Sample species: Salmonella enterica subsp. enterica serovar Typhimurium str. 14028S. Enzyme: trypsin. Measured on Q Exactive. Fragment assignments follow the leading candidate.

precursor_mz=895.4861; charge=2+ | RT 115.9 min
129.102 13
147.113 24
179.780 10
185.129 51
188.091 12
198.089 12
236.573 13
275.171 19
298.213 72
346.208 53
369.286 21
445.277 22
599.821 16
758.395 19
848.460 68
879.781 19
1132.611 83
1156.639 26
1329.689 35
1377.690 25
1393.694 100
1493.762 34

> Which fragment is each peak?
147.113 y1 +K; 275.171 y2 +Q; 346.208 y3 +A; 445.277 y4 +V; 848.460 y7 +FQQ; 1132.611 y10 +GNL; 1393.694 y12 +NM[+15.9949]; 185.129 b2 +IA; 298.213 b3 +I; 129.102 y1-H2O; 1329.689 y12-CH4SO

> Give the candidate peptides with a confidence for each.
- IAIVNM[+15.9949]GNLFQQVAQK (99%)

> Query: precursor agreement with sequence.
The error is +1.1 ppm, given a calculated m/z of 895.4851.

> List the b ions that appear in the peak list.
b2 and b3.

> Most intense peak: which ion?
m/z 1393.694 is identified as y12, representing the last 12 residues (NMGNLFQQVAQK), charge 1+.

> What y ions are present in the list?
y1, y2, y3, y4, y7, y10 and y12.